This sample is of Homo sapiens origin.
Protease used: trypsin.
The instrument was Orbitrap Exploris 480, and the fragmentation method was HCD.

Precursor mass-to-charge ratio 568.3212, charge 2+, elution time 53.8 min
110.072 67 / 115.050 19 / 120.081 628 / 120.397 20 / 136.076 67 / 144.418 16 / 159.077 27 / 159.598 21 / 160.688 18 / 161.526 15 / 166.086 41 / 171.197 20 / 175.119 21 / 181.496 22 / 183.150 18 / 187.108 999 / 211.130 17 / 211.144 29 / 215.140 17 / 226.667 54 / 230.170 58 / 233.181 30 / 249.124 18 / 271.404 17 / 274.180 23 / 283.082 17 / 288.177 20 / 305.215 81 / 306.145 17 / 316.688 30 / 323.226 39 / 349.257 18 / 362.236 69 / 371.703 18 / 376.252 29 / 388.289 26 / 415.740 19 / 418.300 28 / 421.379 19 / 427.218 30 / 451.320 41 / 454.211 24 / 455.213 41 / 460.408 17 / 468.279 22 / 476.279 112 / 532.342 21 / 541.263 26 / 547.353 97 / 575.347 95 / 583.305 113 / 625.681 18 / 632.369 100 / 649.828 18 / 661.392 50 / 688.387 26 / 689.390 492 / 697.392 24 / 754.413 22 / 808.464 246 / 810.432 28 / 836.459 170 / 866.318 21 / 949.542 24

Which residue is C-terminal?
Alanine, written A.

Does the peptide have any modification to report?
Yes. On the peptide: a TMTpro tag on the N-terminus.

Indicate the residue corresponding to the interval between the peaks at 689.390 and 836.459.
The gap is 147.069, which matches phenylalanine (F), residue mass 147.068.

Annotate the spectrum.
187.108 (y2 +PA), 362.236 (b1 +[TMTpro]-G), 476.279 (b3 +GG), 575.347 (b4 +V), 632.369 (b5 +G), 689.390 (b6 +G), 836.459 (b7 +F), 949.542 (b8 +L), 547.353 (a4), 661.392 (a6), 808.464 (a7), 115.050 (int GG), 183.150 (int LP-CO), 211.144 (int LP), 120.081 (immonium F), 305.215 (cleaved tag)

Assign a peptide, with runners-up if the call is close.
1. [TMTpro]-GGGVGGFLPA	99%

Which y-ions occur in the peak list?
y2.

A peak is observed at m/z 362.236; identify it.
m/z 362.236 = b1; the first residue (G), charge 1+.

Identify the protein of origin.
RNA-splicing ligase RtcB homolog (RTCB, Q9Y3I0), residues 56 to 65.